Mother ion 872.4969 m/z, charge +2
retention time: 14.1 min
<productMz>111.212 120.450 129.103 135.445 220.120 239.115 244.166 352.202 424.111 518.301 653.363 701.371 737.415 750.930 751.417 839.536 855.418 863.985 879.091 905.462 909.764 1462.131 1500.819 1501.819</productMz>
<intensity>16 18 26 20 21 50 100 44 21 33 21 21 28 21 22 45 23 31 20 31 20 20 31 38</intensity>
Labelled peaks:
| m/z | ion |
|---|---|
| 244.166 | y2 |
| 239.115 | b2 |
| 839.536 | y8 |
| 352.202 | b3 |
| 1501.819 | b14 iso1 |
| 1500.819 | b14 |
| 905.462 | b8 |
| 863.985 | precursor-NH3^2 |
| 129.103 | y1-H2O |
| 701.371 | b13^2 |
| 653.363 | b6 |
Best candidate: THLSLTHDPTLKGVPK
Confidence: fairly high
Modified residues: none
Calculated mass: 1742.9679 Da
Protein match: Formate--tetrahydrofolate ligase (fhs, A0A8S0VVP6)
Location: 518-533
Species: Acididesulfobacillus acetoxydans
Neutral mass: 1742.979 Da

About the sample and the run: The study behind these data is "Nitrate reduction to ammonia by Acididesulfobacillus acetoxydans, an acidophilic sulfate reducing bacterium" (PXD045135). Sample source (organism): Acididesulfobacillus acetoxydans. Sample conditions: strain: DSM 29876; material: cells; medium: anoxic basal medium with glycerol and yeast extract; time: mid-exponential phase; treatment: nitrate as electron acceptor (20 mM nitrate). The enzyme used for digestion was trypsin. Acquisition details: instrument Orbitrap Exploris 480, fragmentation HCD.